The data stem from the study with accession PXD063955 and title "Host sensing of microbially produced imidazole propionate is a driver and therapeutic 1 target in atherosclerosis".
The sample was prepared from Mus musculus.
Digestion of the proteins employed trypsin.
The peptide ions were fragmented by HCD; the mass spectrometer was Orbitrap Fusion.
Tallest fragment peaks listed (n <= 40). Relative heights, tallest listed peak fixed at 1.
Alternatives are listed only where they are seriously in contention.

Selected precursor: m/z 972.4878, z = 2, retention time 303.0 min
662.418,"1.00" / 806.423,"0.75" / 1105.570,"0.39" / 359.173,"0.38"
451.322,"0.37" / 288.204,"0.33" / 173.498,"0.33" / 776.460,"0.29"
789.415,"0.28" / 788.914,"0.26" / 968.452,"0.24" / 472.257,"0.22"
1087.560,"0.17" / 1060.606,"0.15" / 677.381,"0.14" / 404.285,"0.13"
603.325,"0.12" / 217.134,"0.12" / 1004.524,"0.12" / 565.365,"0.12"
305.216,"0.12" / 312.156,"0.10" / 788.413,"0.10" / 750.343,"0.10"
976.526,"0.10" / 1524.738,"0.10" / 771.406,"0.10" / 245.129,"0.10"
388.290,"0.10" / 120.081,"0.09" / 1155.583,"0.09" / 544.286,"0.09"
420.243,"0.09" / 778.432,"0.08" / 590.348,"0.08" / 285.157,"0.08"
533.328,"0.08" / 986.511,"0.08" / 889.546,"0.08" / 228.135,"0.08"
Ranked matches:
#1 [TMTpro]-DSLLQDGEFTMDLR 60%
#2 something else 40%
Precursor neutral mass: 1942.961 Da
Peak identities: 120.081: imm(F); 288.204: y2; 305.216: whole tag; 420.243: b1; 968.452: y8; 976.526: b6; 1524.738: y13